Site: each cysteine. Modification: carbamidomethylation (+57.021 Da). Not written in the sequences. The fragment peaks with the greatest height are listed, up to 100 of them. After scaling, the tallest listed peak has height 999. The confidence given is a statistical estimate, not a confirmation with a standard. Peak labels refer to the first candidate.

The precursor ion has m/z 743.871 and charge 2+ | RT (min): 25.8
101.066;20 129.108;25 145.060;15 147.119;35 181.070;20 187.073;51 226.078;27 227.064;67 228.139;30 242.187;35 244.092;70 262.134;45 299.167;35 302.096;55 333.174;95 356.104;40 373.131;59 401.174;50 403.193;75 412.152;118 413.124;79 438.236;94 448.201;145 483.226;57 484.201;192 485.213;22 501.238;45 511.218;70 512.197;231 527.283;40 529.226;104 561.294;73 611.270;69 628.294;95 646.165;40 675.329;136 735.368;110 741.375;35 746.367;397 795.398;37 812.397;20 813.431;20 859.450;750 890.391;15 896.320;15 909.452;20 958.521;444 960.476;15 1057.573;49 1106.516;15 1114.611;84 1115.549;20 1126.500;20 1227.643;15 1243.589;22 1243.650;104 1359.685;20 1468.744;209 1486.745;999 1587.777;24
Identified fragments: y3+ at 333.174 | y4+ at 448.201 | y5+ at 561.294 | y6+ at 675.329 | y7+ at 746.367 | y8+ at 859.450 | y9+ at 958.521 | y10+ at 1057.573 | y11+ at 1114.611 | y12+ at 1243.650 | b2+ at 244.092 | b3+ at 373.131 | b5+ at 529.226 | b6+ at 628.294 | b7+ at 741.375 | b2-H2O+ at 226.078 | b2-NH3+ at 227.064 | b3-NH3+ at 356.104 | b4-H2O+ at 412.152 | b4-NH3+ at 413.124 | b5-H2O+ at 511.218 | b5-NH3+ at 512.197 | b6-NH3+ at 611.270 | b8-NH3+ at 795.398 | precursor-NH3++ at 735.368 | int(DEG) at 302.096
What it could be:
- QDEGVVIANLDADK [near certain]
PTMs: none
Elemental formula: C62H103N17O25
Theoretical neutral mass: 1485.7311 Da
Intensity explained: 60%
Bond coverage: 10 of 13
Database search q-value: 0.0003
Observed mass: 1485.727 Da
Order taken from the database: Q1-D2, A12-K14

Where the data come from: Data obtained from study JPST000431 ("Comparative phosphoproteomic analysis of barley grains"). Experimental condition: organism: Hordeum vulgare; material: seed embryo; extract: phosphopeptide enrichment (HAMMOC). Proteins were digested with trypsin. Data acquired on TripleTOF 5600.